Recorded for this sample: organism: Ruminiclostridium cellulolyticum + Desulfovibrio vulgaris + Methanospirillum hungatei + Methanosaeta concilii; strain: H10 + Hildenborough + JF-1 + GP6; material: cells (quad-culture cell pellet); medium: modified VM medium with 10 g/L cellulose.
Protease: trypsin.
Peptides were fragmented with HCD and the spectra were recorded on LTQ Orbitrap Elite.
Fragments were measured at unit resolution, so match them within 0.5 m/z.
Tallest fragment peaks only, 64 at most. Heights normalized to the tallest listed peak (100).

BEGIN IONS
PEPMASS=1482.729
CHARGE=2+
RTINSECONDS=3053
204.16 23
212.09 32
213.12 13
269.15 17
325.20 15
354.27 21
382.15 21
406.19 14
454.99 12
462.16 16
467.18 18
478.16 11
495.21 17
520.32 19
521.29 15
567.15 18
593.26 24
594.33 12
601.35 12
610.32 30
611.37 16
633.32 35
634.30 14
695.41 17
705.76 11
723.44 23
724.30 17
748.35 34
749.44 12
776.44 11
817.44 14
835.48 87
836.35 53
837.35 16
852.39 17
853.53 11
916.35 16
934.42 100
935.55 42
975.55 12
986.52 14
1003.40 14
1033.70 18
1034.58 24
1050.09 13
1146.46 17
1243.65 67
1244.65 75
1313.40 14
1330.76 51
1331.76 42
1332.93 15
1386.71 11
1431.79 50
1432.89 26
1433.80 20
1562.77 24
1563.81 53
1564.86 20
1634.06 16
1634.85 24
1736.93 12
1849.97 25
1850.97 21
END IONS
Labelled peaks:
204.16,y2 +GK
406.19,y4 +SD
520.32,y5 +N
633.32,y6 +L
748.35,y7 +D
934.42,y9 +VS
1033.70,y10 +V
1243.65,y12 +PL
1330.76,y13 +S
1431.79,y14 +T
1562.77,y15 +M
610.32,b6
723.44,b7 +I
852.39,b8 +E
1634.85,b15
325.20,b3-NH3
478.16,b5-H2O
593.26,b6-NH3
695.41,a7
817.44,y8-H2O or y16++
835.48,y8 or b8-NH3
594.33,b6-NH3 iso1
611.37,b6 iso1
634.30,y6 iso1
749.44,y7 iso1
853.53,b8 iso1
935.55,y9 iso1
1432.89,y14 iso1
Match: IDLGPNIETYNTAMTSPLVVSDLNSDGK
Assignment confidence: 0.99
PTMs: none
Elemental formula: C127H206N32O47S
Bond coverage: 14 of 27
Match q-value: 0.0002
Source protein: cellulase (Ccel_0417, B8I5Y4)
Protein positions: 197-224
Taxon: Ruminiclostridium cellulolyticum